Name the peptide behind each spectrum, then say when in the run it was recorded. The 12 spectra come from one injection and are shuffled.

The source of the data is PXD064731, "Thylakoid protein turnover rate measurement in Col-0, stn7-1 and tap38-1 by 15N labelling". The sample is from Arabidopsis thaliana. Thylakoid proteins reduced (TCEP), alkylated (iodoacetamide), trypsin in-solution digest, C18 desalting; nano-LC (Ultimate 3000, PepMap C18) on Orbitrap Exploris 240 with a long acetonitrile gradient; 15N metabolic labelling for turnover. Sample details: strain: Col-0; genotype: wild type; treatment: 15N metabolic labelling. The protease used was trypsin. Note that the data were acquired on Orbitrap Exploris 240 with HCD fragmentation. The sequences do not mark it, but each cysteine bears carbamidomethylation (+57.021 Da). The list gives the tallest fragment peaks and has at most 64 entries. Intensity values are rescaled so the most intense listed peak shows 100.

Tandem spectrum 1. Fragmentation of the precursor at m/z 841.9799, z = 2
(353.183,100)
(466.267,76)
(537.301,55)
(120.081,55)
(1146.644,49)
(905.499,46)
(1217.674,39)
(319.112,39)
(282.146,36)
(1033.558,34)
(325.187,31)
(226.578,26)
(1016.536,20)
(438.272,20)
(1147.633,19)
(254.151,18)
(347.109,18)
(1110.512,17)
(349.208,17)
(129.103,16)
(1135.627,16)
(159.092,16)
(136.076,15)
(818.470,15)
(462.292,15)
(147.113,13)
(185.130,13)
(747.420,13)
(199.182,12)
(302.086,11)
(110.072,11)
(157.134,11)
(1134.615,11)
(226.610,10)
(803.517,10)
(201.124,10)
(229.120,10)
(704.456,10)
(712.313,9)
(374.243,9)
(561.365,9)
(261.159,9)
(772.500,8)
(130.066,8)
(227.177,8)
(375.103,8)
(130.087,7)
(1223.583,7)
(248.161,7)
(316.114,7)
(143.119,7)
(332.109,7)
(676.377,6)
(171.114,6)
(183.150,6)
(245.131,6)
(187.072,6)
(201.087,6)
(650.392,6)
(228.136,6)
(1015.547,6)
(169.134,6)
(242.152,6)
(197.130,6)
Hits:
#1 [Gln->pyro-Glu]-QGIALALQSAADVLTTK | 99%
Assignments: 353.183 = b4, 466.267 = b5, 537.301 = b6, 1146.644 = y11, 905.499 = y9, 1217.674 = y12, 282.146 = b3, 1033.558 = y10, 325.187 = a4, 1016.536 = y10-NH3, 438.272 = a5, 254.151 = a3, 349.208 = y3, 129.103 = y1-H2O, 818.470 = y8, 462.292 = y4, 147.113 = y1, 185.130 = IA internal, 747.420 = y7, 157.134 = IA-CO internal, 561.365 = y5, 130.087 = y1-NH3, 248.161 = y2, 143.119 = GI-CO internal, 676.377 = y6, 171.114 = GI internal, 187.072 = AD internal, 650.392 = b7, 1015.547 = y10-H2O, 242.152 = LQ internal
RT (min): 97.3

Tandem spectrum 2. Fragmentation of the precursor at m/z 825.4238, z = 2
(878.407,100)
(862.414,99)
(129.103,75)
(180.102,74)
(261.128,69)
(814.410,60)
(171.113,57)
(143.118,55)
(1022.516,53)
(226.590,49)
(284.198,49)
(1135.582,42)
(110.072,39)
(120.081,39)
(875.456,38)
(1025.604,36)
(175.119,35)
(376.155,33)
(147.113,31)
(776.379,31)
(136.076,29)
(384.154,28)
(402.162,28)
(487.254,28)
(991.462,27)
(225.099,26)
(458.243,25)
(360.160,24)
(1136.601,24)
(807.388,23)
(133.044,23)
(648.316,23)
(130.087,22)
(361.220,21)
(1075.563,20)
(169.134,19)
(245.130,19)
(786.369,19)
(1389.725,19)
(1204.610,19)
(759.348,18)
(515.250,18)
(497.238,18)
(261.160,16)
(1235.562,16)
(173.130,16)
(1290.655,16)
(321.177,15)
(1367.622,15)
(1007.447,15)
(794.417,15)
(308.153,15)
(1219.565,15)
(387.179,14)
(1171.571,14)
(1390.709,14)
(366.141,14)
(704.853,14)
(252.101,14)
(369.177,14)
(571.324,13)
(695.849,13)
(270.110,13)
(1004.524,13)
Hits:
#1 AGGSEILFVQMQQNK | 99%
Assignments: 129.103 = y1-H2O, 1022.516 = y8, 1135.582 = y9, 120.081 = imm F, 875.456 = y7, 147.113 = y1, 776.379 = y6, 384.154 = b5-H2O, 402.162 = b5, 487.254 = a6, 648.316 = y5, 130.087 = y1-NH3, 759.348 = y6-NH3, 515.250 = b6, 497.238 = b6-H2O, 261.160 = y2
RT (min): 46.5

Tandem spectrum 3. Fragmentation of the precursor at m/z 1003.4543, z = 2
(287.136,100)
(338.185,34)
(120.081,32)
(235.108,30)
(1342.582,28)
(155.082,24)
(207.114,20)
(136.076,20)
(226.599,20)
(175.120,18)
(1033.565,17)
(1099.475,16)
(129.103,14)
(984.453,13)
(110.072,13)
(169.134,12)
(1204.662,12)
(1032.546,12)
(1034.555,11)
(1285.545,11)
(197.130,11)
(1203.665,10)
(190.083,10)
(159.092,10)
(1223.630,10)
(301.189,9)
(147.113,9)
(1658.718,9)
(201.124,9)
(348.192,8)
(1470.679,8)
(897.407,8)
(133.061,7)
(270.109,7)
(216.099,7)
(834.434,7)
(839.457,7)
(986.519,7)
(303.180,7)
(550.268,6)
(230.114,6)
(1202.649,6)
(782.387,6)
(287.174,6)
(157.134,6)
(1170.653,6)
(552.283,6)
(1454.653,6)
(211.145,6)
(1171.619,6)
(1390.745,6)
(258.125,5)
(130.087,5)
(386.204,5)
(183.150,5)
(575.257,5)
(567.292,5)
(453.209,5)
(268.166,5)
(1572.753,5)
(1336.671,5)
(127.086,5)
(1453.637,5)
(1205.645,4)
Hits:
#1 SFISTQGWDSDMVVDYR | 99%
Assignments: 287.136 = TQG internal, 338.185 = y2, 120.081 = imm F, 235.108 = b2, 1342.582 = y11, 207.114 = a2, 136.076 = imm Y, 175.120 = y1, 1099.475 = y9, 984.453 = y8, 1285.545 = y10, 159.092 = imm W, 1658.718 = y14, 348.192 = b3, 897.407 = y7, 782.387 = y6, 552.283 = y4, 1454.653 = b13, 453.209 = y3
RT (min): 63.9

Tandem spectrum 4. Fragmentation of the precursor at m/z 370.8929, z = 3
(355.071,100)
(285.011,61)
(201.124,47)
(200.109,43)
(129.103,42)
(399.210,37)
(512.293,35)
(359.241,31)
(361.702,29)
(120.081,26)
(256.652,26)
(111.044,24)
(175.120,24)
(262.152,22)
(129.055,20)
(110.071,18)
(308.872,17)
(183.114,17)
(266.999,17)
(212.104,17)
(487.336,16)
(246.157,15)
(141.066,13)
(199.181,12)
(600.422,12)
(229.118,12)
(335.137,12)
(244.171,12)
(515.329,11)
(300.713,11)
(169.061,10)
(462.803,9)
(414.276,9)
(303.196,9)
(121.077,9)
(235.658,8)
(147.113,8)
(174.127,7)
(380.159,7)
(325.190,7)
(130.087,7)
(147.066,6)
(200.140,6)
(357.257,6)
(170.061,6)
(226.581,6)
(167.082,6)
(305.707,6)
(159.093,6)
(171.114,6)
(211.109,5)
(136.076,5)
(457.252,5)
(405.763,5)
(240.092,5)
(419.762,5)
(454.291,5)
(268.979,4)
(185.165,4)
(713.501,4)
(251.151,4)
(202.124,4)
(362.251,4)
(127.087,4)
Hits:
#1 EGPNLLKLAR | 99%
Assignments: 359.241 = y3, 175.120 = y1, 308.872 = y8+++, 487.336 = y4, 246.157 = y2, 600.422 = y5, 244.171 = y4++, 300.713 = y5++, 169.061 = b2-H2O, 462.803 = y8++, 414.276 = y7++, 235.658 = y4-NH3++, 380.159 = b4-H2O, 357.257 = y6++, 405.763 = y7-NH3++, 454.291 = y8-NH3++, 713.501 = y6
RT (min): 30.8

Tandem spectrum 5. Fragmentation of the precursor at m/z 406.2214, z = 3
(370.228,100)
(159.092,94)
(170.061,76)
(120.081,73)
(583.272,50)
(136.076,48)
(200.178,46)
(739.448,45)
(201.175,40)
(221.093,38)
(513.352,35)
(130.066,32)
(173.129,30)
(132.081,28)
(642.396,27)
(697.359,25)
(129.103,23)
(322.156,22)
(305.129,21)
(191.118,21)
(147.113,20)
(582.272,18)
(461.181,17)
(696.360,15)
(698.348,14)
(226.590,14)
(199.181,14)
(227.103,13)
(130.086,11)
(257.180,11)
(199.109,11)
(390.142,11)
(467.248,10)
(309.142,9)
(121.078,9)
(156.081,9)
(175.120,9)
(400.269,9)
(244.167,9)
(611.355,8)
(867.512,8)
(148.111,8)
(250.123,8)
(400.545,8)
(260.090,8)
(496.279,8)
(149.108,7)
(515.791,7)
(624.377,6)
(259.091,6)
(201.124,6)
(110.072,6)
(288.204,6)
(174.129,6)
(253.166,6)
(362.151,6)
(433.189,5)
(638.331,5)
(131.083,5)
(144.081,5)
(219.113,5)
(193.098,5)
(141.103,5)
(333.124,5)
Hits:
#1 WYGAPELRPK | 99%
Assignments: 370.228 = y6++, 159.092 = imm W, 136.076 = imm Y, 739.448 = y6, 513.352 = y4, 642.396 = y5, 129.103 = y1-H2O, 322.156 = a2, 147.113 = y1, 130.086 = y1-NH3, 257.180 = y4++, 400.269 = y3, 244.167 = y2, 867.512 = y8, 400.545 = precursor-NH3+++, 515.791 = y9++
RT (min): 28.1

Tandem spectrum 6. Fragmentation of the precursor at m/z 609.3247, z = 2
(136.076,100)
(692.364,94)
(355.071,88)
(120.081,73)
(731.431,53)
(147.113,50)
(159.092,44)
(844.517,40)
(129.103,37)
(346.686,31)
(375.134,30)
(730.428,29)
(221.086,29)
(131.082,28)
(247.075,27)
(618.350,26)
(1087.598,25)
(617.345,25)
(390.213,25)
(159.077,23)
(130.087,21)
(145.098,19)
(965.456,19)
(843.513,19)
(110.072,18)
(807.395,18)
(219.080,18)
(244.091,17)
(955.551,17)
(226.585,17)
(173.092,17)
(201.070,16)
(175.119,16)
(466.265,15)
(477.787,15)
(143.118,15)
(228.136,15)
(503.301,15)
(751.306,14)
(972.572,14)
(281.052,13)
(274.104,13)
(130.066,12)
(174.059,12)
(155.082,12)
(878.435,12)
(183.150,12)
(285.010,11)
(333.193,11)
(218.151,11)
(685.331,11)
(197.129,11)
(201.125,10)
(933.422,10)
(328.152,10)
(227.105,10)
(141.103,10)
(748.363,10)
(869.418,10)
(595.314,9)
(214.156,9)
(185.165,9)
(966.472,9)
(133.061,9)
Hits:
#1 MDQLLNLGWK | 99%
Assignments: 147.113 = y1, 159.092 = imm W, 129.103 = y1-H2O, 375.134 = b3, 730.428 = y6, 247.075 = b2, 617.345 = y5, 390.213 = y3, 130.087 = y1-NH3, 843.513 = y7, 219.080 = a2, 503.301 = y4, 333.193 = y2
RT (min): 57.7

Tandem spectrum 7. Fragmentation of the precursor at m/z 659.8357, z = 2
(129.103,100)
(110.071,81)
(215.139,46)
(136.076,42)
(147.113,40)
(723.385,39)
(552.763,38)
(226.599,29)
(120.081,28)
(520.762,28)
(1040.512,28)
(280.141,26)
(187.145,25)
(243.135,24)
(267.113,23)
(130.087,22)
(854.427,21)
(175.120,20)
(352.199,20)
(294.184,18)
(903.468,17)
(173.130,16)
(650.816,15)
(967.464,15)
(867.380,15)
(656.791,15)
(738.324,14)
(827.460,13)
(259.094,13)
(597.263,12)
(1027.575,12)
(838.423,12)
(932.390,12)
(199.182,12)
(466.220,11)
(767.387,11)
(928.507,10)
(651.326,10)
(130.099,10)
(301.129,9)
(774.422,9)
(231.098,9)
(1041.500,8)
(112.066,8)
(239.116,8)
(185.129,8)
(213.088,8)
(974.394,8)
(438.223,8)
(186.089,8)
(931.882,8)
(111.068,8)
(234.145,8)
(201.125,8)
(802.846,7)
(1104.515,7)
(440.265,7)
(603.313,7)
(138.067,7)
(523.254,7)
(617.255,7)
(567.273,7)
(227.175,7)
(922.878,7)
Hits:
#1 TIHEALMAAM[Oxidation]SK | 90%
#2 TIHEALM[Oxidation]AAMSK | 10%
Same sequence; the site is what is uncertain.
Assignments for the first candidate: 129.103 = y1-H2O, 110.071 = imm H, 215.139 = b2, 147.113 = y1, 552.763 = y10++, 520.762 = y10-CH4SO++, 187.145 = a2, 130.087 = y1-NH3, 352.199 = b3, 903.468 = y9-CH4SO, 967.464 = y9, 838.423 = y8, 767.387 = y7, 774.422 = y8-CH4SO, 234.145 = y2, 1104.515 = y10, 523.254 = y5
RT (min): 23.3

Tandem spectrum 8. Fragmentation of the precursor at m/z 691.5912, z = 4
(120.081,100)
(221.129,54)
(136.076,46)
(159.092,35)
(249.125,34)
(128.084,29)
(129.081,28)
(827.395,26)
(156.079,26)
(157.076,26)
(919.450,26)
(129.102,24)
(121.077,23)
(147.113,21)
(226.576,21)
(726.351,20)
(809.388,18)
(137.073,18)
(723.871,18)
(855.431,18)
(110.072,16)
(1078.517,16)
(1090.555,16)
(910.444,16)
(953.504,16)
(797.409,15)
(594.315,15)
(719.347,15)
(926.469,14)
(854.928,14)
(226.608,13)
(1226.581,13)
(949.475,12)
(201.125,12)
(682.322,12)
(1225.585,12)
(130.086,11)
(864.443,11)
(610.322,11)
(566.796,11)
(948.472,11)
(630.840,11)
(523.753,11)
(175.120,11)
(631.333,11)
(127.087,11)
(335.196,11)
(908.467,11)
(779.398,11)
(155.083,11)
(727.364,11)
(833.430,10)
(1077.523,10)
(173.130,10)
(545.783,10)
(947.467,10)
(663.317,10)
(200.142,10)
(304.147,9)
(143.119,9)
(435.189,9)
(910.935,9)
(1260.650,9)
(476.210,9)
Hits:
#1 KAYTFDTVEDFWGLHETIFQTSK | 99%
Assignments: 120.081 = imm F, 221.129 = TF-CO internal, 136.076 = imm Y, 159.092 = y3-H2O++, 249.125 = TF internal, 827.395 = b7, 919.450 = y15++, 129.102 = y1-H2O, 147.113 = y1, 726.351 = b6, 809.388 = b7-H2O, 723.871 = y12++, 855.431 = y14++ iso1, 110.072 = imm H, 1090.555 = y9, 910.444 = y15-H2O++, 953.504 = y8, 797.409 = y13++, 926.469 = b8, 854.928 = y14++, 201.125 = TV internal, 130.086 = y1-NH3, 610.322 = y5, 630.840 = y11++, 335.196 = y3, 908.467 = b8-H2O, 1077.523 = b18++, 173.130 = TV-CO internal, 545.783 = y9++, 200.142 = b2, 910.935 = y15-NH3++, 1260.650 = y11
RT (min): 69.0

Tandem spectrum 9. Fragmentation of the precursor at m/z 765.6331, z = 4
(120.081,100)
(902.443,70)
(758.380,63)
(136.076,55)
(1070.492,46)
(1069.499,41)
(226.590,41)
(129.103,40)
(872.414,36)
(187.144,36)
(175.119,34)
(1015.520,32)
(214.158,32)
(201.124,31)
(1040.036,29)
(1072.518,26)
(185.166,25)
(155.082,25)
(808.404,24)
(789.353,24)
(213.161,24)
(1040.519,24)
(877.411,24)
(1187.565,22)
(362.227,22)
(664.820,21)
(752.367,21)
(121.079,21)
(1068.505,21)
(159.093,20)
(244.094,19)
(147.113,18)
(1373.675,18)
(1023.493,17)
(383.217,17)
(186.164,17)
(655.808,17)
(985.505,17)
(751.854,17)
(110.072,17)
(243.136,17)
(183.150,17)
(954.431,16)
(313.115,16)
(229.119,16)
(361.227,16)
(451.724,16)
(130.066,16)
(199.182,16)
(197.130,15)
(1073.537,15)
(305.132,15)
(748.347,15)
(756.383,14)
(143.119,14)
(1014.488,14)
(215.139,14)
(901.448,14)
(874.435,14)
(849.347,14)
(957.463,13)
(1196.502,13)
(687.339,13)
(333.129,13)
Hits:
#1 KGHSYSEIINESVIESVDSLNPFMHAR | 99%
Assignments: 120.081 = imm F, 902.443 = b8, 758.380 = y6, 136.076 = imm Y, 872.414 = y7, 175.119 = y1, 1015.520 = b9, 201.124 = SL internal, 1072.518 = y9, 185.166 = VI-CO internal, 808.404 = y14++, 789.353 = b7, 213.161 = VI internal, 1187.565 = y10, 664.820 = b12-NH3++, 244.094 = NE internal, 1373.675 = y12, 383.217 = y3, 985.505 = y8, 751.854 = y13++, 110.072 = imm H, 243.136 = EI internal, 451.724 = b8++, 1014.488 = y18-NH3++, 215.139 = EI-CO internal, 901.448 = y16++, 957.463 = y17-NH3++, 687.339 = y12++
RT (min): 69.5

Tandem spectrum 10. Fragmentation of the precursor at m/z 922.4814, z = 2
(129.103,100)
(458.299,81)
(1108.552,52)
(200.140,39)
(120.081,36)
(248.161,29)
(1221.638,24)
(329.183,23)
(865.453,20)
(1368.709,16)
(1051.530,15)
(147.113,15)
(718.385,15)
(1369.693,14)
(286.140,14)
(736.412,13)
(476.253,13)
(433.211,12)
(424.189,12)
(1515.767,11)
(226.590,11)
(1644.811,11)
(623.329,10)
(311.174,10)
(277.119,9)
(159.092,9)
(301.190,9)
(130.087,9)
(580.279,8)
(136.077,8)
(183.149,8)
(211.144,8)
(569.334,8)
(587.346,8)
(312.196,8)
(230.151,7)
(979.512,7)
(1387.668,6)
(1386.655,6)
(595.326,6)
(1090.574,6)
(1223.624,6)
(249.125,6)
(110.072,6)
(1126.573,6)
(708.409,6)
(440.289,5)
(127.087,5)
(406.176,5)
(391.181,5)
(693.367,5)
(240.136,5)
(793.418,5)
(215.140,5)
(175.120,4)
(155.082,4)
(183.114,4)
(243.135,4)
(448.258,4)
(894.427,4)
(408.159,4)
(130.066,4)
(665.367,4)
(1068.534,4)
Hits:
#1 AKEFFLGWFMEPLTK | 99%
Assignments: 129.103 = y1-H2O, 458.299 = y4, 1108.552 = y9, 200.140 = b2, 120.081 = imm F, 248.161 = y2, 1221.638 = y10, 329.183 = b3, 865.453 = y7, 1368.709 = y11, 1051.530 = y8, 147.113 = y1, 718.385 = y6, 736.412 = b6, 476.253 = b4, 424.189 = EFF internal, 1515.767 = y12, 1644.811 = y13, 623.329 = b5, 311.174 = b3-H2O, 277.119 = EF internal, 159.092 = imm W, 301.190 = a3, 130.087 = y1-NH3, 183.149 = PL-CO internal, 211.144 = PL internal, 569.334 = y5-H2O, 587.346 = y5, 312.196 = PLT internal, 230.151 = y2-H2O, 979.512 = b8, 1387.668 = b11 iso1, 1386.655 = b11, 595.326 = a5, 249.125 = EF-CO internal, 1126.573 = b9, 708.409 = a6, 440.289 = y4-H2O, 406.176 = EFF-H2O internal, 391.181 = GWF internal, 793.418 = b7, 215.140 = LT internal, 183.114 = b2-NH3, 448.258 = a4, 408.159 = FME internal
RT (min): 76.8

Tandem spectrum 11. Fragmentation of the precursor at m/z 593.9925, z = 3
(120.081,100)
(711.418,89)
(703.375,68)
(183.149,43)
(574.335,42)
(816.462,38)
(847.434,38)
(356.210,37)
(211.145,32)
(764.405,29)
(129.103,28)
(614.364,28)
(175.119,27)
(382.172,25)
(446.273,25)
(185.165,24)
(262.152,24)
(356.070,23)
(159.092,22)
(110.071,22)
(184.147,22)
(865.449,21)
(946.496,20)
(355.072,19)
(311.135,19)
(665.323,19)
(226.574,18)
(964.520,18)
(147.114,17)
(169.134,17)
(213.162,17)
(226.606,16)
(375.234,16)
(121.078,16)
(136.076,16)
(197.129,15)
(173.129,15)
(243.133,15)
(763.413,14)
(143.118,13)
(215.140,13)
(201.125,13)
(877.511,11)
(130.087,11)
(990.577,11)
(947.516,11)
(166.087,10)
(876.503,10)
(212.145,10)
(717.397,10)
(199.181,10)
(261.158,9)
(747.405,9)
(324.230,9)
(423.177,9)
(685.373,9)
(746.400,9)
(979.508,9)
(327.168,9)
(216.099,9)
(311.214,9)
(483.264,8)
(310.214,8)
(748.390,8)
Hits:
#1 STHPELVTVIEQALSR | 99%
Assignments: 703.375 = y6, 574.335 = y5, 816.462 = y7, 847.434 = b8-H2O, 764.405 = b7, 175.119 = y1, 446.273 = y4, 262.152 = y2, 110.071 = imm H, 865.449 = b8, 946.496 = b9-H2O, 665.323 = b6, 964.520 = b9, 375.234 = y3, 685.373 = y6-H2O, 746.400 = b7-H2O
RT (min): 65.7

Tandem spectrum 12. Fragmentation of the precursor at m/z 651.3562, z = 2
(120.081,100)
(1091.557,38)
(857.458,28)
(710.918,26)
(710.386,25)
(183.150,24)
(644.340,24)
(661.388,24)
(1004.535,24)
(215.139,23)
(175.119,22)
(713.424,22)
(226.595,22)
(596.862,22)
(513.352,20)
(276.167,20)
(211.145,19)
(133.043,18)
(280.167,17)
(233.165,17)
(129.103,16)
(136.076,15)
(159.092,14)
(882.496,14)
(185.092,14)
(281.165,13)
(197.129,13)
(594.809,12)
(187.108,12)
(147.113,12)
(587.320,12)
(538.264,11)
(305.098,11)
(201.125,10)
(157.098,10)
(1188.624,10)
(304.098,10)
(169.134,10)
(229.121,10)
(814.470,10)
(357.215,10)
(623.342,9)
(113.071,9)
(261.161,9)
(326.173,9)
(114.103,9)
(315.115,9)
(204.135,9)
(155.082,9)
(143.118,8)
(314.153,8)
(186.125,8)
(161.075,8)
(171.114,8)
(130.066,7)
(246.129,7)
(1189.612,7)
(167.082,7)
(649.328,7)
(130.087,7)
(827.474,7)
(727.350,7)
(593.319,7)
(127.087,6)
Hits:
#1 LPSFFSTSLFR | 99%
Assignments: 120.081 = imm F, 1091.557 = y9, 857.458 = y7, 710.386 = y6, 183.150 = a2, 1004.535 = y8, 175.119 = y1, 211.145 = b2, 280.167 = b3-H2O, 594.809 = y10++, 1188.624 = y10
RT (min): 71.2